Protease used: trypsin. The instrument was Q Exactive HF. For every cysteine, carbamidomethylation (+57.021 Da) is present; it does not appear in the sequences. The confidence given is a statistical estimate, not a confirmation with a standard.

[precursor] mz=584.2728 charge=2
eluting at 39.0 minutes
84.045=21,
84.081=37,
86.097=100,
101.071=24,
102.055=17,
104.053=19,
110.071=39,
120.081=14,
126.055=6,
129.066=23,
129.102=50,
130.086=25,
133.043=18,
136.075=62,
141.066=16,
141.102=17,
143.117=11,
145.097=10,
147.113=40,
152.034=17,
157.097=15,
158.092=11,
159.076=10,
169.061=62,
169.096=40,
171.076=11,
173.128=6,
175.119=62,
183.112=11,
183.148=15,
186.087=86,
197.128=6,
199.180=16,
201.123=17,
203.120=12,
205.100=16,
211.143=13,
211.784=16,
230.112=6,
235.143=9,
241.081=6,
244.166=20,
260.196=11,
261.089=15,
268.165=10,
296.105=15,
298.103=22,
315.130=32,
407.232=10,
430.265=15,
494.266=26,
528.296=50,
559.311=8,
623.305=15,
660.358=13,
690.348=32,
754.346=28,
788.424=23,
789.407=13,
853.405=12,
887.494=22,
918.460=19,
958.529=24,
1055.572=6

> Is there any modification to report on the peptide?
Yes. On the peptide: oxidation on M8.

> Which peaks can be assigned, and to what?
{"147.113": "y1", "260.196": "y2", "407.232": "y3", "494.266": "y4", "623.305": "y5", "754.346": "y6", "186.087": "b2", "315.130": "b3", "129.102": "y1-H2O", "130.086": "y1-NH3", "430.265": "y4-CH4SO", "559.311": "y5-CH4SO", "690.348": "y6-CH4SO", "918.460": "y8-CH4SO", "169.061": "b2-NH3", "298.103": "b3-NH3", "158.092": "a2", "84.045": "E-H2O immonium", "84.081": "K-NH3 immonium", "86.097": "L/I immonium", "101.071": "Q immonium", "102.055": "E immonium", "104.053": "M immonium"}

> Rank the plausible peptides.
GQEVMESM(ox)LK
Estimated probability: 99%

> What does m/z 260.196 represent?
The annotation at m/z 260.196 is y2, which stands for the last 2 residues (LK), charge 1+.